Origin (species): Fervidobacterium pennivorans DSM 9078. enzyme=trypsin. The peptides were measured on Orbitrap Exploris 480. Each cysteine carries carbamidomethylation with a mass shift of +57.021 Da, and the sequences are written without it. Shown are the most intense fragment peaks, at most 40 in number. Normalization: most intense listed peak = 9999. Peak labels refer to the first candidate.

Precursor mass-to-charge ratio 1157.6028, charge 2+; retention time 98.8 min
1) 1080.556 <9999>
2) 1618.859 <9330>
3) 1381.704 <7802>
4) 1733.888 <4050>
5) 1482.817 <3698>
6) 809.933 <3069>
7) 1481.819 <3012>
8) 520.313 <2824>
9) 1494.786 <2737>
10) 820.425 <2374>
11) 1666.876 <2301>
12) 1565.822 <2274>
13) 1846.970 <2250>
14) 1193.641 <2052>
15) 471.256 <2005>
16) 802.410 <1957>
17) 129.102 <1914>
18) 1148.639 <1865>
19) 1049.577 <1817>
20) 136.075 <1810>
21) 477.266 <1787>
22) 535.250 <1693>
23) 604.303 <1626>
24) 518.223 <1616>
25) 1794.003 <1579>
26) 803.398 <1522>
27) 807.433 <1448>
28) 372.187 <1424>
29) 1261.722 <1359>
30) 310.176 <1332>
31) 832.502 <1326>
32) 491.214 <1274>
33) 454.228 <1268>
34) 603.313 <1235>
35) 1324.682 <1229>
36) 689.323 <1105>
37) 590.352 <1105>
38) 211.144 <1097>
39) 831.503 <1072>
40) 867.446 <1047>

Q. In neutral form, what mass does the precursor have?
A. Take the m/z, subtract 1.00728, multiply what remains by 2, and you get 2313.191 Da.

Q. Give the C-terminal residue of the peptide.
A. Lysine [K].

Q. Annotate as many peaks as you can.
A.
- y5, 477.27
- y6 +I, 590.35
- y10, 1080.56
- y11 +I, 1193.64
- y12 +M, 1324.68
- y13 +G, 1381.70
- y15 +AI, 1565.82
- y16 +T, 1666.88
- b5, 535.25
- b8 +LTA, 820.43
- y1-H2O, 129.10
- b5-NH3, 518.22
- b8-H2O, 802.41
- b8-NH3, 803.40
- int(IP), 211.14
- int(PYTE), 491.21
- imm(Y), 136.08

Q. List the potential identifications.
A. IGSYNLTAIGMIPYTEITSAAK - near certain

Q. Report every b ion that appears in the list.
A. b5 and b8.

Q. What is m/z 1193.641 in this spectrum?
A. Peak at m/z 1193.641, assigned y11: the last 11 residues (IPYTEITSAAK), charge 1+.

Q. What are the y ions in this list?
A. y5, y6, y10, y11, y12, y13, y15 and y16.

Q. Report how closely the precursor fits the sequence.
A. -0.7 ppm, based on a calculated m/z of 1157.6036.